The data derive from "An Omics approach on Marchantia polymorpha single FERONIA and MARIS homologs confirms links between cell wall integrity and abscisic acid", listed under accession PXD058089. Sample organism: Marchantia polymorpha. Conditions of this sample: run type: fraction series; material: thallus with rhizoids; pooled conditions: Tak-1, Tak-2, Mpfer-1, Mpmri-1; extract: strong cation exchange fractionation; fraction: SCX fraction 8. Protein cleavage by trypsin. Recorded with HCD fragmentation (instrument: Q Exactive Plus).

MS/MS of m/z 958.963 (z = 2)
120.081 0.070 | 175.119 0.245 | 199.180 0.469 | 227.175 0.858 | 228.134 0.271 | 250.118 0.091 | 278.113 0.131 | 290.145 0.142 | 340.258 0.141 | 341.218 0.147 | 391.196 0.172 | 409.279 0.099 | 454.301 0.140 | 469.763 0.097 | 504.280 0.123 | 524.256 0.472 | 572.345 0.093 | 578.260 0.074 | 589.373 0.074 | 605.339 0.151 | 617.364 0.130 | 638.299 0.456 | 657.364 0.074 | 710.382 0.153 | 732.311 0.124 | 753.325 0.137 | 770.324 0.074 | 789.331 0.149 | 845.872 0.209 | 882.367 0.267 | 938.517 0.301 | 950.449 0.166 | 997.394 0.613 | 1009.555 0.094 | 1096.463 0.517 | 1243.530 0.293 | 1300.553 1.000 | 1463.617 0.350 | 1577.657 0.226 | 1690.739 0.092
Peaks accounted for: 1300.553 y11, 227.175 b2, 997.394 y8, 1096.463 y9, 524.256 y4, 199.180 a2, 638.299 y5, 1463.617 y12, 1243.530 y10, 228.134 internal LN, 882.367 y7, 175.119 y1, 1577.657 y13, 845.872 y14^2, 391.196 internal LNY, 950.449 p-NH3^2, 789.331 y13^2, 341.218 internal LLN, 290.145 y2, 340.258 b3, 454.301 b4, 753.325 y6, 278.113 internal NY, 617.364 b5, 732.311 y12^2, 504.280 internal LLNY, 1690.739 y14, 250.118 internal NY-CO, 657.364 b6-NH3, 589.373 a5, 120.081 imm F
Proposed peptide: LLLNYGFVDEDNPHDR
Reliability: high
Other contenders: nothing close
Mods: none
Calculated mass: 1915.9064 Da
Intensity explained: 88%
Measured neutral mass: 1915.911 Da
Stretches of unproven order: P13-H14